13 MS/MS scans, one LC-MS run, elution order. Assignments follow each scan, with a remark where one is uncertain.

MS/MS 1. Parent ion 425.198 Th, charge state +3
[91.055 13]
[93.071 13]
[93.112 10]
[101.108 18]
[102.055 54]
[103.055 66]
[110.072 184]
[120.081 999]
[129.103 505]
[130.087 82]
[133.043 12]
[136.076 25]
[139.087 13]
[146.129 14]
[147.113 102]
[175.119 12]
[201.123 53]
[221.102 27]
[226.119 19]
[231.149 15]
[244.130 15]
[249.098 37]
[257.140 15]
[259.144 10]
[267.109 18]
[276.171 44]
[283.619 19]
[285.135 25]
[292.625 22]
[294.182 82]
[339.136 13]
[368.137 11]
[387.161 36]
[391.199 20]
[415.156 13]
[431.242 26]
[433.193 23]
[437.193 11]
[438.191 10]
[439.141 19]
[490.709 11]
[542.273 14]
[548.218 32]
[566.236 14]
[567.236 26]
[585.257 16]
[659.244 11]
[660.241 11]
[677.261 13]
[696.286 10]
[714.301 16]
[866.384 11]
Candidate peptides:
- FKDLGEEHFK and an aluminium ion in place of three protons (+23.958 Da), position not fixed by the fragments	90%
Marked peaks: 101.108 is immonium K, 102.055 is immonium E, 110.072 is immonium H, 120.081 is immonium F, 129.103 is y1-H2O, 130.087 is y1-NH3, 147.113 is y1, 249.098 is EH-H2O internal, 257.140 is HF-CO internal, 259.144 is b2-NH3, 267.109 is EH internal, 276.171 is b2, 285.135 is HF internal, 294.182 is y2, 387.161 is a3, 415.156 is b3, 431.242 is y3, 438.191 is KD[+23.9581]LG internal, 439.141 is D[+23.9581]LGE internal, 490.709 is b8^2, 542.273 is y4-H2O, 585.257 is b5, 696.286 is b6-H2O, 714.301 is b6

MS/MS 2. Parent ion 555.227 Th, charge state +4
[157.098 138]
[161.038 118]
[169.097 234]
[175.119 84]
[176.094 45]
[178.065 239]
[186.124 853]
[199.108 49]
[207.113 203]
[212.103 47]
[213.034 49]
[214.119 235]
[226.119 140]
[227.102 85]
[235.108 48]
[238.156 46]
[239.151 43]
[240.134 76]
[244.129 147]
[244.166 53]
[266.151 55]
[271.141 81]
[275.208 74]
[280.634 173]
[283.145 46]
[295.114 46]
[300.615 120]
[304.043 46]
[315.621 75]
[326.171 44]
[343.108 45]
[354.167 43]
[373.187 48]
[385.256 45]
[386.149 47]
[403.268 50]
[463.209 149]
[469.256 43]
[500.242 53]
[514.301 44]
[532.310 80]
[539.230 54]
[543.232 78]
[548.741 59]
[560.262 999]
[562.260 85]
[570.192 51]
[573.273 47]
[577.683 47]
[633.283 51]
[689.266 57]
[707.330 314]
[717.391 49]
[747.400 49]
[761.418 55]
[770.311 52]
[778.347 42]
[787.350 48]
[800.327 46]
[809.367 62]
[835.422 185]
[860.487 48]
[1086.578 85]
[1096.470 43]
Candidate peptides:
- C[+57.0215]C[+57.0215]EDGM[+15.9949]RDNPMKFPC[+57.0215]QR isolated at M+1	60%
- C[+57.0215]C[+57.0215]EDGMRDNPM[+15.9949]KFPC[+57.0215]QR isolated at M+1	25%
Localization is not certain.
Marked peaks for the first candidate: 175.119 is y1, 280.634 is y4^2, 354.167 is y5^2, 386.149 is PC[+57.0215]Q internal, 463.209 is y3, 543.232 is y4-NH3, 560.262 is y4, 577.683 is b9^2, 707.330 is y5, 835.422 is y6

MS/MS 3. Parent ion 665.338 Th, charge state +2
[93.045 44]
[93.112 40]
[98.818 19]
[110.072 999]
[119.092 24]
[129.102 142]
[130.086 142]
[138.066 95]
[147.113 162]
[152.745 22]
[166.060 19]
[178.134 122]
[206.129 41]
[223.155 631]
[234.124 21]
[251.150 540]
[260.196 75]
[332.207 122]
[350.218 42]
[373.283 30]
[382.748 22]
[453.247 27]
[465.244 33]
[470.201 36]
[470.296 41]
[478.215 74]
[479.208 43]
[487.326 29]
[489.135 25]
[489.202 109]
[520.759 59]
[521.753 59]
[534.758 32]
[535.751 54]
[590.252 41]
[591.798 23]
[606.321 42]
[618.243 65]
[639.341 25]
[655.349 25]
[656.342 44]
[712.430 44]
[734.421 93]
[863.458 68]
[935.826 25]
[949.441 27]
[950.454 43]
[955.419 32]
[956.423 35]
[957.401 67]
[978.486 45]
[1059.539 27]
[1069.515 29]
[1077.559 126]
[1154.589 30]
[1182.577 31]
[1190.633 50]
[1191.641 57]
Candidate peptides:
- HLVDEPQNLIK plus an aluminium ion in place of three protons (+23.958 Da), site not determined	90%
Marked peaks: 110.072 is immonium H, 129.102 is y1-H2O, 130.086 is y1-NH3, 147.113 is y1, 223.155 is a2, 251.150 is b2, 260.196 is y2, 332.207 is b3-H2O, 350.218 is b3, 373.283 is y3, 453.247 is PQNL internal, 470.201 is b8-H2O^2, 470.296 is y4-NH3, 479.208 is b8^2, 487.326 is y4, 489.202 is b4, 535.751 is b9^2, 590.252 is a5, 618.243 is b5, 656.342 is precursor-H2O^2, 712.430 is y6, 957.401 is b8

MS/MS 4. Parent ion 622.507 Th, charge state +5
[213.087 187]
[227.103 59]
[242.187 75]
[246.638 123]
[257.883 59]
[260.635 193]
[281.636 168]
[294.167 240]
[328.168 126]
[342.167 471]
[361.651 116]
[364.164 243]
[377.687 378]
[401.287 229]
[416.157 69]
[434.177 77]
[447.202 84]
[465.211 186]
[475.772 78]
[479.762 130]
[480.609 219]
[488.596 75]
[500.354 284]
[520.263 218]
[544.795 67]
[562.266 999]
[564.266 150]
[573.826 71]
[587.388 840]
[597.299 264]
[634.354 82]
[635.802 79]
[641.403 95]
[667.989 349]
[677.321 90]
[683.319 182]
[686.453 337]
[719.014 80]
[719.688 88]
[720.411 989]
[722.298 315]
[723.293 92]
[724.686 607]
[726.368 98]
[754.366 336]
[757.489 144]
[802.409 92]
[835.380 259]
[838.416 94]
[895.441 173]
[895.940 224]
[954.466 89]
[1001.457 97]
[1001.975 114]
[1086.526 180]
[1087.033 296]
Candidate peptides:
- KVERKPPDADGC[+57.0215]LHADPDLGVLC[+57.0215]PTGC[+57.0215]K isolated at M+3	90%
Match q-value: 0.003
Marked peaks: 281.636 is y5^2, 361.651 is y6^2, 364.164 is y3, 416.157 is C[+57.0215]PTG internal, 447.202 is y4-H2O, 465.211 is y4, 475.772 is b8^2, 562.266 is y5, 597.299 is b16^3, 641.403 is b5, 667.989 is b18^3, 677.321 is b12^2, 722.298 is y6, 724.686 is b20^3, 802.409 is b14^2, 835.380 is y7, 895.441 is b16^2, 895.940 is b16^2 13C, 1001.457 is b18^2, 1086.526 is b20^2, 1087.033 is b20^2 13C

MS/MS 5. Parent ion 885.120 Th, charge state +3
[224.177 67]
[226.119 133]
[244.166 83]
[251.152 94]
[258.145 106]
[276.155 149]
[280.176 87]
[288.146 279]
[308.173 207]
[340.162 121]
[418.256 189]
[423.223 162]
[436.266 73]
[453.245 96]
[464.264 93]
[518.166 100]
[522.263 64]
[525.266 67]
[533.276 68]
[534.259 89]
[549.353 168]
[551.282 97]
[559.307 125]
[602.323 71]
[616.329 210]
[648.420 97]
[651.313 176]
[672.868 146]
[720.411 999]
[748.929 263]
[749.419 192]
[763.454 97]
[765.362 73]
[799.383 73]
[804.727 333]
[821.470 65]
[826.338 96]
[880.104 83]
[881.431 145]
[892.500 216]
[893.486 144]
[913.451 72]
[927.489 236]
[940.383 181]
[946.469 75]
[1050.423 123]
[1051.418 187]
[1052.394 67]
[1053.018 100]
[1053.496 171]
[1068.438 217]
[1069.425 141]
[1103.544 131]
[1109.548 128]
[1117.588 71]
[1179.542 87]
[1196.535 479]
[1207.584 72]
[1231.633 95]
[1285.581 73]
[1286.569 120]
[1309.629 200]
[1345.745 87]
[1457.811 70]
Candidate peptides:
- LKH[+57.0215]LVDEPQNLIKQNC[+57.0215]DQFEK	40%
- [+57.0215]-LKHLVDEPQNLIKQNC[+57.0215]DQFEK	20%
- LK[+57.0215]HLVDEPQNLIKQNC[+57.0215]DQFEK	10%
Localization is not certain.
Marked peaks for the first candidate: 224.177 is b2-H2O, 226.119 is PQ internal, 258.145 is y2-H2O, 276.155 is y2, 280.176 is H[+57.0215]L-CO internal, 308.173 is H[+57.0215]L internal, 340.162 is PQN internal, 418.256 is b3-H2O, 423.223 is y3, 436.266 is b3, 453.245 is PQNL internal, 518.166 is QNC[+57.0215]D internal, 522.263 is H[+57.0215]LVD internal, 533.276 is y4-H2O, 534.259 is y4-NH3, 549.353 is b4, 551.282 is y4, 559.307 is b9^2, 616.329 is b10^2, 648.420 is b5, 672.868 is b11^2, 720.411 is b12-H2O^2, 763.454 is b6, 804.727 is y19^3, 826.338 is y6, 881.431 is y14^2, 892.500 is b7, 940.383 is y7, 1050.423 is y8-H2O, 1051.418 is y8-NH3, 1053.018 is y17^2, 1068.438 is y8, 1109.548 is y18^2, 1117.588 is b9, 1196.535 is y9, 1231.633 is b10, 1309.629 is y10, 1457.811 is b12

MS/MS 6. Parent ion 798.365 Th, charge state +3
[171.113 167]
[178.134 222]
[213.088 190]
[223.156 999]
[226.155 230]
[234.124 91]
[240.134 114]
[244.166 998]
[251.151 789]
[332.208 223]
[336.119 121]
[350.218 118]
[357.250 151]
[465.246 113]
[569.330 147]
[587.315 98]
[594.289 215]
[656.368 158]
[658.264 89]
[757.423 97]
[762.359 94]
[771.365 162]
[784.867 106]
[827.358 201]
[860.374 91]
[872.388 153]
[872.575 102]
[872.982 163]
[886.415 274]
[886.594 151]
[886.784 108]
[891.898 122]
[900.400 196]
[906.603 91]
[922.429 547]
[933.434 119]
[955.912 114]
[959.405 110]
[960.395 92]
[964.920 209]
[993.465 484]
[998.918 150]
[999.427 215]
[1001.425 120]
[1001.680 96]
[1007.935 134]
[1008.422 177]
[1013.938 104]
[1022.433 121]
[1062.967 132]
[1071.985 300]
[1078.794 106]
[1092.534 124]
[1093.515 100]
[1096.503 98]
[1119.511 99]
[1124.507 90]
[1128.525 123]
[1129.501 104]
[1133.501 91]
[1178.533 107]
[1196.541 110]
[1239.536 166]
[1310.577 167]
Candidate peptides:
- HLVDEPQNLIKQNC[+57.0215]DQFEK plus a calcium ion in place of two protons (+37.947 Da), site not determined	40%
Marked peaks: 223.156 is a2, 251.151 is b2, 332.208 is b3-H2O, 350.218 is b3, 465.246 is b4, 594.289 is b5, 891.898 is y14-NH3^2, 900.400 is y14^2, 933.434 is b8, 955.912 is y15-H2O^2, 964.920 is y15^2, 1013.938 is y16-NH3^2, 1022.433 is y16^2, 1062.967 is y17-H2O^2, 1071.985 is y17^2, 1119.511 is y18-H2O^2, 1128.525 is y18^2

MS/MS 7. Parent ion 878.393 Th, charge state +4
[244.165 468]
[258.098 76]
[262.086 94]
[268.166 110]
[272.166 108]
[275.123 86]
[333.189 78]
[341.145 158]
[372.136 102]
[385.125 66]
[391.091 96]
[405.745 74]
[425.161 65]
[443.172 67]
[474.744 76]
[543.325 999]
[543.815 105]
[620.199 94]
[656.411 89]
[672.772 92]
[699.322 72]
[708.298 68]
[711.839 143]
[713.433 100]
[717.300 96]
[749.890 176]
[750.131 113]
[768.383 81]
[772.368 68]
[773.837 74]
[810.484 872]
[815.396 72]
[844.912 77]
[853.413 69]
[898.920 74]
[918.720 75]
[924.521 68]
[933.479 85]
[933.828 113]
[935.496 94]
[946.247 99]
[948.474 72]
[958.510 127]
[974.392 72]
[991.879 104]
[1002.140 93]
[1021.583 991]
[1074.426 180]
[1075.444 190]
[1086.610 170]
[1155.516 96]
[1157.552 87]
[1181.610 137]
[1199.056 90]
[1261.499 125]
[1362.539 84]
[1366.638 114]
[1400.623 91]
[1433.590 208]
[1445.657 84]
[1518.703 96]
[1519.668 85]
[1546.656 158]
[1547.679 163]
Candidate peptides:
- TC[+57.0215]QGNGRWDGETAIC[+57.0215]DDGATYC[+57.0215]PNPGIPLGTR isolated at M+1	90%
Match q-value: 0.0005
Marked peaks: 262.086 is b2, 268.166 is PGI internal, 272.166 is y5^2, 333.189 is y3, 372.136 is b3-H2O, 391.091 is C[+57.0215]DD internal, 405.745 is y8^2, 543.325 is y5, 656.411 is y6, 672.772 is b12-H2O^2, 708.298 is b13-H2O^2, 713.433 is y7, 717.300 is b13^2, 749.890 is y14-H2O^2, 773.837 is b14^2, 810.484 is y8, 844.912 is y16^2, 924.521 is y9, 1021.583 is y10, 1074.426 is b20-H2O^2, 1075.444 is b9, 1181.610 is y11, 1261.499 is b11, 1362.539 is b12, 1433.590 is b13, 1546.656 is b14

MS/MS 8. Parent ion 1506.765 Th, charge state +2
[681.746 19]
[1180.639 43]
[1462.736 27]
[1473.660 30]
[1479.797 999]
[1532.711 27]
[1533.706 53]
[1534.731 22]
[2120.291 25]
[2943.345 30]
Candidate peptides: none found

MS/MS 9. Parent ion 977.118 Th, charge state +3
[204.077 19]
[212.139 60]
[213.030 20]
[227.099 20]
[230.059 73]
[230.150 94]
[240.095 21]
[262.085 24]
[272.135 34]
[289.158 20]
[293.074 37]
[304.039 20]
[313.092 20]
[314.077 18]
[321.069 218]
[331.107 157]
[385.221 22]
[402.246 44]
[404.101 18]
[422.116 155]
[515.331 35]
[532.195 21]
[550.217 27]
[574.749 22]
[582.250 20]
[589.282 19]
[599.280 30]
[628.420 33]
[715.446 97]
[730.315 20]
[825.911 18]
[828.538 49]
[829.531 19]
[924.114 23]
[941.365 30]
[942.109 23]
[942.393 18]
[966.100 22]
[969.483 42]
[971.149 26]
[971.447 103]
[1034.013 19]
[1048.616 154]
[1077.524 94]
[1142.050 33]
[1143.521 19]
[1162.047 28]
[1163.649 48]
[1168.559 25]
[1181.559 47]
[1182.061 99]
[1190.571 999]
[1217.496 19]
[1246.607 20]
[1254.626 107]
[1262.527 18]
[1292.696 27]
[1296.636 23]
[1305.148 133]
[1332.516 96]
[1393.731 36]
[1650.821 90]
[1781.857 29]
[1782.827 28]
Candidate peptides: not identified

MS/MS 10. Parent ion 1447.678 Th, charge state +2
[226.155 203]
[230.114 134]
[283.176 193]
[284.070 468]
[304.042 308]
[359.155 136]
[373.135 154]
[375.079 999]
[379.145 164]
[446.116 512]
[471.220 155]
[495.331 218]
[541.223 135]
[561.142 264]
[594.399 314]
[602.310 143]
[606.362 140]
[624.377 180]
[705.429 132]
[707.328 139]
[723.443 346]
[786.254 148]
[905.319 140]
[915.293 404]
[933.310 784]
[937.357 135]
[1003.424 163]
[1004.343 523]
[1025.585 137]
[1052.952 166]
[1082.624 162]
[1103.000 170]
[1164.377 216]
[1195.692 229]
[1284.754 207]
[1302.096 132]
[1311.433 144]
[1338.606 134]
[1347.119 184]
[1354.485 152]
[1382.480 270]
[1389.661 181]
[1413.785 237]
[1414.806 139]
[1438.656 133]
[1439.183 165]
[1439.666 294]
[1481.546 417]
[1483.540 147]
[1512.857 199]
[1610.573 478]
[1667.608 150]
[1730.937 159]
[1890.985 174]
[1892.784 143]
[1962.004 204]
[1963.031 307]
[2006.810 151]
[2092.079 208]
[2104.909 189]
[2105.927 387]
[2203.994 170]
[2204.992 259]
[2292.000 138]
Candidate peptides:
- C[+39.9949]C[+57.0215]AADDKEAC[+57.0215]FAVEGPKLVVSTQTALA	90%
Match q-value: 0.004
Marked peaks: 226.155 is PK internal, 230.114 is TQ internal, 283.176 is GPK internal, 304.042 is b2, 359.155 is DDK internal, 373.135 is AADD internal, 375.079 is b3, 379.145 is AC[+57.0215]F internal, 446.116 is b4, 561.142 is b5, 786.254 is b7-H2O, 915.293 is b8-H2O, 933.310 is b8, 1003.424 is b18^2, 1004.343 is b9, 1052.952 is b19^2, 1164.377 is b10, 1284.754 is y13, 1302.096 is b24-H2O^2, 1311.433 is b11, 1354.485 is a12, 1382.480 is b12, 1413.785 is y14, 1438.656 is precursor-H2O^2, 1439.183 is precursor-NH3^2, 1481.546 is b13, 1512.857 is y15, 1610.573 is b14, 1667.608 is b15, 1730.937 is y17, 1890.985 is y18, 1892.784 is b17, 1962.004 is y19, 2104.909 is b19, 2105.927 is b19 13C, 2203.994 is b20, 2204.992 is b20 13C

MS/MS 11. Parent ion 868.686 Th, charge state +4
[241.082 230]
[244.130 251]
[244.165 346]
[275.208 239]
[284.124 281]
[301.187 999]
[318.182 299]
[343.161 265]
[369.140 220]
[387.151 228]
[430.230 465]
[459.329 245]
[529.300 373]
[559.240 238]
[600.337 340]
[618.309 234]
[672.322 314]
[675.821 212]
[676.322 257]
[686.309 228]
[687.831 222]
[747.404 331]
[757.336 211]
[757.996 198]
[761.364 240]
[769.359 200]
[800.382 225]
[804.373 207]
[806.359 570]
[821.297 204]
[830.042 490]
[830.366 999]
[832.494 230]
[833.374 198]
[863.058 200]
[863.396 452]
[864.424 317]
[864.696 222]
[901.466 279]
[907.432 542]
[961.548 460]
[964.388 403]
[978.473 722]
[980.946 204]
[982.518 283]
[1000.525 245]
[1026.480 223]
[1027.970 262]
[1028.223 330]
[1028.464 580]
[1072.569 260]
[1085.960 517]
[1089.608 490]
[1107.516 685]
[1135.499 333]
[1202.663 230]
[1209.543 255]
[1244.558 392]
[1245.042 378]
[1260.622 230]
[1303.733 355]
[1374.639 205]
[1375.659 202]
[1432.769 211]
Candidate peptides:
- QVLDNLTMEKSDLEMQYETLQEELMALKK isolated at M+1	85%
Marked peaks: 275.208 is y2, 459.329 is y4, 687.831 is b12^2, 800.382 is b14-NH3^2, 832.494 is y7, 961.548 is y8, 1026.480 is b9-H2O, 1072.569 is y9-NH3, 1089.608 is y9, 1202.663 is y10, 1303.733 is y11, 1374.639 is b12, 1432.769 is y12

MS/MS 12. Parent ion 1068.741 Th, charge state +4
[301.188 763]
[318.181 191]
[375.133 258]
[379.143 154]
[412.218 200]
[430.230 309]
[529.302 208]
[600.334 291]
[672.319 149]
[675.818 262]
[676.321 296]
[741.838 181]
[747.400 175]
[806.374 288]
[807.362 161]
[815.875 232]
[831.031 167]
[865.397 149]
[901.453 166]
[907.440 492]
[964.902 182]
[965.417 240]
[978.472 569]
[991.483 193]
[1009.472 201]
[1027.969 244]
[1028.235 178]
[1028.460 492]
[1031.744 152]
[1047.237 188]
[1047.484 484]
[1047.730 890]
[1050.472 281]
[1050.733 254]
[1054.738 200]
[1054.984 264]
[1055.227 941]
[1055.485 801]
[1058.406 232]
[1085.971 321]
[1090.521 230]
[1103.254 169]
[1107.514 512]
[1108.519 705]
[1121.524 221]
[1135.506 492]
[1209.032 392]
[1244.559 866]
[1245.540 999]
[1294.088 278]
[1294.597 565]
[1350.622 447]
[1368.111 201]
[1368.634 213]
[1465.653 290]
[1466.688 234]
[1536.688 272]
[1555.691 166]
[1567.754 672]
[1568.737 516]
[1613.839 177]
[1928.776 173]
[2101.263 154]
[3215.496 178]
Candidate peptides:
- TEGSTTVSLPHSAMSPVQDEERDSGKEQGPTHGHGWDHGK isolated at M+3	60%
Marked peaks: 676.321 is b7, 965.417 is y18^2, 1027.969 is b20^2, 1294.088 is y23^2, 1294.597 is y23^2 13C, 1536.688 is y28^2

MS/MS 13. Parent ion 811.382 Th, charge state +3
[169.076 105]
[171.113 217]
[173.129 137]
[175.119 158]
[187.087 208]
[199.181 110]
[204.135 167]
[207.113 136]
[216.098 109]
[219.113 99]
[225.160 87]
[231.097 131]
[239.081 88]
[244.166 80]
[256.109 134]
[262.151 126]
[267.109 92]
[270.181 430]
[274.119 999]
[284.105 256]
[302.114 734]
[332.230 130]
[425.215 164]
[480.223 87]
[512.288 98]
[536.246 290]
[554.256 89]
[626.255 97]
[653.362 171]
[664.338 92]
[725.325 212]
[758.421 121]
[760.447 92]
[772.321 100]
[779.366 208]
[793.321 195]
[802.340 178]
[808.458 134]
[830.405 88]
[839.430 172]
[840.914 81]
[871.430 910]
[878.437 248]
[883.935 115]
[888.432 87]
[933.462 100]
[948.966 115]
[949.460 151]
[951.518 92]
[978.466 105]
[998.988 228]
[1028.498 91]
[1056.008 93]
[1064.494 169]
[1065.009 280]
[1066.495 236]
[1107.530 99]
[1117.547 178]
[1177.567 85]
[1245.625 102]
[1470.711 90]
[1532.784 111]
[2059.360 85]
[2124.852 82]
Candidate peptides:
- DWMTESFSSLKDYWSSFKGK isolated at M+3	99%
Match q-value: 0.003
Marked peaks: 204.135 is y2, 274.119 is a2, 284.105 is b2-H2O, 302.114 is b2, 332.230 is y3, 653.362 is y6, 839.430 is y7, 883.935 is y15^2, 998.988 is y17^2, 1056.008 is y18-NH3^2, 1064.494 is y18^2, 1117.547 is y9, 1245.625 is y10, 1532.784 is y13

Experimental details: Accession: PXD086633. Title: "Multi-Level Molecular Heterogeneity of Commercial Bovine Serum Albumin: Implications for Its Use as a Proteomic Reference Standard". Sample: Bos taurus. Denatured in 6 M guanidine-HCl with DTT, alkylated with iodoacetamide, desalted, trypsin digested overnight (50:1), C18 desalted; 1 pmol analysed by nanoflow LC-MS/MS on a Q Exactive. Sample conditions: material: commercial serum albumin preparation; commercial source: Merck-Sigma; extract: reduced, carbamidomethylated, trypsin digest. Protein cleavage by trypsin. Instrument: Q Exactive, HCD.